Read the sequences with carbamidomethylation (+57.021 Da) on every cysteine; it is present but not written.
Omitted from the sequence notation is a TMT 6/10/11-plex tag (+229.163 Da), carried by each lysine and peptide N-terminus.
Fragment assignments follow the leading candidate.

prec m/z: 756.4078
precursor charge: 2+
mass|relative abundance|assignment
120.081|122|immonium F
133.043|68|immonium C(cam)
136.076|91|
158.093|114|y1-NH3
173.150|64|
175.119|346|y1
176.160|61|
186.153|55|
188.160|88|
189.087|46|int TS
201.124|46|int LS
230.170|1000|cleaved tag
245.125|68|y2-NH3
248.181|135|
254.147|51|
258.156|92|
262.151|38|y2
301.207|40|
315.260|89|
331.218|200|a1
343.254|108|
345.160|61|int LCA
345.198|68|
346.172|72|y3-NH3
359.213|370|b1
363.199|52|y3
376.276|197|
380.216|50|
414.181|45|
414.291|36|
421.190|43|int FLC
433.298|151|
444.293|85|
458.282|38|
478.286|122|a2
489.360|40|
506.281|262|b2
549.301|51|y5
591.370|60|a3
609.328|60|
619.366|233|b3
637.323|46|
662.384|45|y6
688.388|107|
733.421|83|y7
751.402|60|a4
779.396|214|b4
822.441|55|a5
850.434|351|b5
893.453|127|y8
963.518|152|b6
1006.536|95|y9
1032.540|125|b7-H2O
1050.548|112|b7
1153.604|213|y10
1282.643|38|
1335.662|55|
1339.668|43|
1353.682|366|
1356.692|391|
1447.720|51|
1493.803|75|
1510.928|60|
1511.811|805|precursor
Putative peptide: EFLCALSVTSR, 0.50 / EFICALSVTSR, 0.50
Leucine and isoleucine cannot be told apart here.
Observed mass: 1510.801 Da

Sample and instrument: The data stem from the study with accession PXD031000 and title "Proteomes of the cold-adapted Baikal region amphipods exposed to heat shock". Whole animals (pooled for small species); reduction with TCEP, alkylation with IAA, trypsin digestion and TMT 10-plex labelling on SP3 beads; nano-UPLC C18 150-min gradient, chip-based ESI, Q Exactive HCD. Recorded for this sample: organism: Eulimnogammarus verrucosus; material: whole body; mixed conditions: heat shock (24.6 °C, 24 h), control 6 °C before and after exposition, pooled reference. The proteins had been digested by trypsin. The measurements were made on Q Exactive. Processing: isotope clusters collapsed and converted to charge 1; other peaks left as measured.